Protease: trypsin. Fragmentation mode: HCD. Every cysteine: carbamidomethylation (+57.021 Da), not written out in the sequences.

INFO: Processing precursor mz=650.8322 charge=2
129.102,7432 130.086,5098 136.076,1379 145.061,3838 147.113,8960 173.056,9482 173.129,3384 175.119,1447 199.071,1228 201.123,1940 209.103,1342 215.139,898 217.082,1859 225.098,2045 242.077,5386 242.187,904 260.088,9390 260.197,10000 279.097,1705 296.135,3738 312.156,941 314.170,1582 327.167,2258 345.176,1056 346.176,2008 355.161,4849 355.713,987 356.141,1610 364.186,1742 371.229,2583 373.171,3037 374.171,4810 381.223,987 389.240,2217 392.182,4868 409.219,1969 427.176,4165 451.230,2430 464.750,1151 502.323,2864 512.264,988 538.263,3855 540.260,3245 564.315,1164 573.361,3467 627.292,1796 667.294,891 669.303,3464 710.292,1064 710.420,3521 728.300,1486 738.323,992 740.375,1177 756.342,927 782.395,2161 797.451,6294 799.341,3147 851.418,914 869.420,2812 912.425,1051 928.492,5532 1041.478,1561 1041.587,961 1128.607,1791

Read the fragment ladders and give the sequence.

Precursor neutral mass is 1299.650 Da (m/z 650.8322, charge state 2+).

From the C-terminus, the y series, with water plus one proton (19.018) as its origin:
y1 147.113: +128.095 = K
y2 260.197: +113.084 = L/I
y3 389.240: +129.043 = E
y4 502.323: +113.083 = L/I
y5 573.361: +71.038 = A
y6 710.420: +137.059 = H
y7 797.451: +87.031 = S
y8 928.492: +131.041 = M
y10 1128.607: +200.115 = a gap consistent with L/I + S, or T + V
Final y -> MH+: 172.05 = a gap consistent with D + G

b-ion series, N-terminus onward, starting at 1.007 (a proton):
b 173.056: +172.049 = a gap consistent with D + G
b 260.088: +87.032 = S
b 373.171: +113.083 = L/I
b 728.300: +355.129 = a stretch of undetermined residues
b 799.341: +71.041 = A
b 912.425: +113.084 = L/I
Interval from the last b ion to the full peptide (MH+ less H2O): 370.22 = a stretch of undetermined residues

The steps fix (172.049 Da)SLMSHALELK, where a mass stands for residues that they leave open. Leu and Ile weigh the same, so both are written L.

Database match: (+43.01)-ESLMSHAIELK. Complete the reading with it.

Gap 172.049 -> (+43.01)-E (172.048)
Peptide mass: 1299.649 Da (calculated).

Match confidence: firm, 99%
Peak annotations: {"129.102": "y1-H2O+", "130.086": "y1-NH3+", "145.061": "a1+", "147.113": "y1+", "173.056": "b1+", "173.129": "SL-CO internal", "201.123": "SL internal", "209.103": "HA internal", "225.098": "SH internal", "242.077": "b2-H2O+", "242.187": "y2-H2O+", "260.088": "b2+", "260.197": "y2+", "296.135": "SHA internal", "314.170": "AIE internal", "345.176": "a3+", "355.161": "b3-H2O+", "355.713": "y6++", "356.141": "MSH internal", "371.229": "y3-H2O+", "373.171": "b3+", "389.240": "y3+", "409.219": "SHAI internal", "427.176": "MSHA internal", "451.230": "HAIE internal", "464.750": "y8++", "502.323": "y4+", "573.361": "y5+", "710.292": "b6-H2O+", "710.420": "y6+", "728.300": "b6+", "797.451": "y7+", "799.341": "b7+", "912.425": "b8+", "928.492": "y8+", "1128.607": "y10+"}